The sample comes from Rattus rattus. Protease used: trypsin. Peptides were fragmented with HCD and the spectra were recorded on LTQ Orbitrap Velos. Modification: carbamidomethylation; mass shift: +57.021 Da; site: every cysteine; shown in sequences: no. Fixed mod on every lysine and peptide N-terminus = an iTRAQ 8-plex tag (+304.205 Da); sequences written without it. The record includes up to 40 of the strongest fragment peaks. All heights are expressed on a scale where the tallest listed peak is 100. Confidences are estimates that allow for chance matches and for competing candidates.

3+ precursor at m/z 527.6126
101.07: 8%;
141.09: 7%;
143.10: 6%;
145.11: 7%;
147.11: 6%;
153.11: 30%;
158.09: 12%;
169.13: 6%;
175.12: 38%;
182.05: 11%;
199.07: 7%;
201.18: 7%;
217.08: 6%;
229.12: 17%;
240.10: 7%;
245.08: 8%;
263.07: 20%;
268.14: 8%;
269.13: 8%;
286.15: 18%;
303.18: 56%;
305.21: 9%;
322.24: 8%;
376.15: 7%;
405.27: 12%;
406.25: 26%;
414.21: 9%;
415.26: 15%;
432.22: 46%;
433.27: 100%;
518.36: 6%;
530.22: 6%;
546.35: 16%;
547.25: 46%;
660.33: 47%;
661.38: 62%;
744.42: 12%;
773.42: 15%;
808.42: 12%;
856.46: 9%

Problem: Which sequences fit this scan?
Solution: QLDM(ox)ILDEQR
Assignment confidence: 99%

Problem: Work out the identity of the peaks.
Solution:
175.12 → y1
303.18 → y2
432.22 → y3
547.25 → y4
660.33 → y5
773.42 → y6
433.27 → b1
546.35 → b2
661.38 → b3
808.42 → b4
158.09 → y1-NH3
286.15 → y2-NH3
414.21 → y3-H2O
530.22 → y4-NH3
856.46 → y7-CH4SO
744.42 → b4-CH4SO
405.27 → a1
518.36 → a2
217.08 → int DE-CO
229.12 → int LD
245.08 → int DE
263.07 → int DM(ox)
376.15 → int LDM(ox)
101.07 → Imm-Q
305.21 → intact tag

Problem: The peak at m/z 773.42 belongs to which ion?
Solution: The m/z 773.42 peak is y6, meaning the last 6 residues (ILDEQR), charge 1+.

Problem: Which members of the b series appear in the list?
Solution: b1, b2, b3 and b4.

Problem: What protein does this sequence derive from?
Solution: Protein ERGIC-53 (Lman1, Q62902, Rattus norvegicus), residues 359 to 368.